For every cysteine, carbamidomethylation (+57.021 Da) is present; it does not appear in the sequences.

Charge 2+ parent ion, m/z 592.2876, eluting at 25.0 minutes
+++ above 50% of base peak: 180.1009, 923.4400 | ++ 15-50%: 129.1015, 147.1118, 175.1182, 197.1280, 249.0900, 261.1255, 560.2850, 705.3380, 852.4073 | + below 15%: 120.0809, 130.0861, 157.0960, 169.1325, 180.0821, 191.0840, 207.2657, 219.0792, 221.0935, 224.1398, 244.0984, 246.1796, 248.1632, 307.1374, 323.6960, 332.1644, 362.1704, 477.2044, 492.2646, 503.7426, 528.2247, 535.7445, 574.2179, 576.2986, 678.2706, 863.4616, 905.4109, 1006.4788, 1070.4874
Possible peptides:
* LM[Oxidation]AFENSEVK: 99%
Error: +1.3 ppm
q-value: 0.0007
From protein: Structural maintenance of chromosomes protein 3 (smc-3, B2FDA8)
Position in protein: 89-98
Organism: Caenorhabditis elegans
Precursor neutral mass: 1182.561 Da
Residues whose order the peaks leave open: N6-E8
Fragment annotation:
923.4400 y8
261.1255 b2
852.4073 y7
147.1118 y1
129.1015 y1-18
197.1280 b2-64
705.3380 y6
560.2850 parent-64^2+
246.1796 y2
576.2986 y5
503.7426 y9-64^2+
1006.4788 y9-64
535.7445 y9^2+
1070.4874 y9
332.1644 b3
191.0840 internal-M[Oxidation]A-28
120.0809 immonium F
130.0861 y1-17
219.0792 internal-M[Oxidation]A

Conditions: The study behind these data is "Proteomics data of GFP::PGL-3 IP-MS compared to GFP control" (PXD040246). Material from Caenorhabditis elegans was analysed. Recorded for this sample: material: embryos; treatment: heat stress (26 °C); extract: GFP-Trap immunoprecipitation. Enzyme used for proteolysis: trypsin. Instrument and fragmentation method: Orbitrap Exploris 480, HCD.